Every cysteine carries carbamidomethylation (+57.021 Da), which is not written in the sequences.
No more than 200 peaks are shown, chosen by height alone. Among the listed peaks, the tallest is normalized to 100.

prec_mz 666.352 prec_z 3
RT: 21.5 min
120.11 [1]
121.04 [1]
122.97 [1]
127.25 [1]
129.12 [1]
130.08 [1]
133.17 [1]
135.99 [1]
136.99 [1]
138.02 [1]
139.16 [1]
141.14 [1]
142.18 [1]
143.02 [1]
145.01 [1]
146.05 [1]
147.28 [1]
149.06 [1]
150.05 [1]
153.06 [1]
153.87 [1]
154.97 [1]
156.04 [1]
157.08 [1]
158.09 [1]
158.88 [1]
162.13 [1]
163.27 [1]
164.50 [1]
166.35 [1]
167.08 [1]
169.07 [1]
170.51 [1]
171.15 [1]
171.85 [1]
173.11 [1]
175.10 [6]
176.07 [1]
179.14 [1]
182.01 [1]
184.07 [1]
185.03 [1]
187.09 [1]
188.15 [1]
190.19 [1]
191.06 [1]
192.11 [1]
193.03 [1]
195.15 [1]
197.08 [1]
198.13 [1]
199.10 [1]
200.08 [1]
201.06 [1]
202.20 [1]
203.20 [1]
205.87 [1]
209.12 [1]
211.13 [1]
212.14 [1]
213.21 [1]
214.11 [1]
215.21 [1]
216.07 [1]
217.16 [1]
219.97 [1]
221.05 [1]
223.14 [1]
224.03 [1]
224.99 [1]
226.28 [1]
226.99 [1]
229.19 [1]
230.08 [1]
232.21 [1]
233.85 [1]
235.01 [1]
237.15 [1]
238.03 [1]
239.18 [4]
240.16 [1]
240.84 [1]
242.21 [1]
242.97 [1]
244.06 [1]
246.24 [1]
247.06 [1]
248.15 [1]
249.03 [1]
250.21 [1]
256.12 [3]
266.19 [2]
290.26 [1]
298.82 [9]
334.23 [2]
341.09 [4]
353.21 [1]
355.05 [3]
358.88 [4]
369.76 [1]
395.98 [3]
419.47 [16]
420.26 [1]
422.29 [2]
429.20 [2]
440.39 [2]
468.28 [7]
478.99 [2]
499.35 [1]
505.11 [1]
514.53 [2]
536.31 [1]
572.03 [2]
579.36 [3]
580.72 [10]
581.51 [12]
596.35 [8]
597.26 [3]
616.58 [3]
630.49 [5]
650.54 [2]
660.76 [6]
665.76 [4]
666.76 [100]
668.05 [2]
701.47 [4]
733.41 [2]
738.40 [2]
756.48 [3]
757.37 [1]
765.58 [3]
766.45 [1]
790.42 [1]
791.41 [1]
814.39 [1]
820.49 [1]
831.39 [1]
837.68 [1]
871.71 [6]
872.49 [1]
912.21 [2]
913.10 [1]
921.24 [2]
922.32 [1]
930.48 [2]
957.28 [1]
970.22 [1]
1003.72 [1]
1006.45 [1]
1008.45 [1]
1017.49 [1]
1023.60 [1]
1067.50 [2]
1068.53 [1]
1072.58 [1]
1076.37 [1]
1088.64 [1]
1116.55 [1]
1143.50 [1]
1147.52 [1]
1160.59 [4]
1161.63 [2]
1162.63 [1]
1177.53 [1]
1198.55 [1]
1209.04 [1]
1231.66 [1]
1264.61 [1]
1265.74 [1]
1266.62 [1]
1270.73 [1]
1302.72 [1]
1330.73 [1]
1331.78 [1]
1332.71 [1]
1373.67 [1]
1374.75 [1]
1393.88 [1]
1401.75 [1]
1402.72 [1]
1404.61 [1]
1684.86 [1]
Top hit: VRPDQHGPSADVAAPPARR [confident, 99%]
Calculated monoisotopic mass: 1996.0351 Da; Matched intensity: 33%; Backbone bonds with an ion: 10 of 18; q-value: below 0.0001; Precursor neutral mass: 1996.034 Da; Residues whose order the peaks leave open: V1-R2, Q5-H6, P8-D11, A14-P15, P16-R18
Peak labels: 419.47: y8++; 580.72: b11++; 298.82: b5++ or y5++; 468.28: b4; 871.71: y17++; 175.10: y1; 630.49: b12++; 239.18: b2-NH3; 1160.59: b11; 765.58: y15++; 395.98: b7++; 256.12: b2; 756.48: y15-H2O++; 738.40: y7; 334.23: y6++; 1161.63: b11 M+1; 733.41: b6; 422.29: y13+++; 912.21: b18++; 514.53: b10-H2O++; 572.03: b11-H2O++; 478.99: b9-H2O++; 499.35: y4; 369.76: y7++; 353.21: b3; 790.42: b7; 250.21: y4++; 820.49: y8-NH3; 157.08: y1-H2O; 1330.73: b13; 1143.50: b11-NH3; 1331.78: b13 M+1

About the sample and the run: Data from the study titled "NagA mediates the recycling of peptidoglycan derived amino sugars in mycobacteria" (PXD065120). The origin of the sample is Mycolicibacterium smegmatis. Conditions of this sample: material: whole cells; medium: Middlebrook 7H9; time: mid-exponential phase (OD600 0.8); genotype: nagA deletion mutant. Digestion was done with trypsin. Mass spectrometer used: Orbitrap Fusion. Fragment masses are of low resolution, good to about 0.5 m/z.